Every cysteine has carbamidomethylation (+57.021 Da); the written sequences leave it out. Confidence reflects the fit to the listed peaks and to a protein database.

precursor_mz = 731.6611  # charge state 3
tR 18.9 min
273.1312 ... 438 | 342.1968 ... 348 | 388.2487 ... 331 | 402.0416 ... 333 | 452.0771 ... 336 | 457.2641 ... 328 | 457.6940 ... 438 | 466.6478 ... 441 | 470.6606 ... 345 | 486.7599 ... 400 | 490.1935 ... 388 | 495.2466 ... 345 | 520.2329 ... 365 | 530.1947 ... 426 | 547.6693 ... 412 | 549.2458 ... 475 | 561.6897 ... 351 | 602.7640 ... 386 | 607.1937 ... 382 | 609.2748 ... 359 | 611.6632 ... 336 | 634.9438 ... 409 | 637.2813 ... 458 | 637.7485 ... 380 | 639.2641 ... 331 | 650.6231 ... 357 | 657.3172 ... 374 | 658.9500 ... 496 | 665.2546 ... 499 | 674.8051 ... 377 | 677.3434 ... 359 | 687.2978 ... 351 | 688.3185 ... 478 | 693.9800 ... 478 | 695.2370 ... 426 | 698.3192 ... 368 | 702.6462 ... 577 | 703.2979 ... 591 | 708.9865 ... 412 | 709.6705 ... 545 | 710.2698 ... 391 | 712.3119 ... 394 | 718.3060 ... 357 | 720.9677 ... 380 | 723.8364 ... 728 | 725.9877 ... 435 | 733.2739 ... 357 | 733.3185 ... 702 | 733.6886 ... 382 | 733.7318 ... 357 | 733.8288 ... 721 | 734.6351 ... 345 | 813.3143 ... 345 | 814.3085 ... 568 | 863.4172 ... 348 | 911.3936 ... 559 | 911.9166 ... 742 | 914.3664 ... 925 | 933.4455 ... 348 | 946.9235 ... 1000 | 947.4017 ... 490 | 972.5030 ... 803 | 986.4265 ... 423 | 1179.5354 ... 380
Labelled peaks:
813.3143	y7
914.3664	y8 +T
457.6940	y8++
946.9235	y18++
986.4265	b18-H2O++
273.1312	a2
725.9877	parent-NH3+++
Peptide matches:
- NWAGTGHSLQQVTGHDHYNA (confidence 40%)
Observed mass: 2191.961 Da

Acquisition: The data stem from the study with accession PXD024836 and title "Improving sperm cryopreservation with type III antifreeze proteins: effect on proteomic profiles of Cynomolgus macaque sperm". Sample details: organism: Macaca fascicularis; material: sperm. For digestion, trypsin was used. The data come from timsTOF Pro.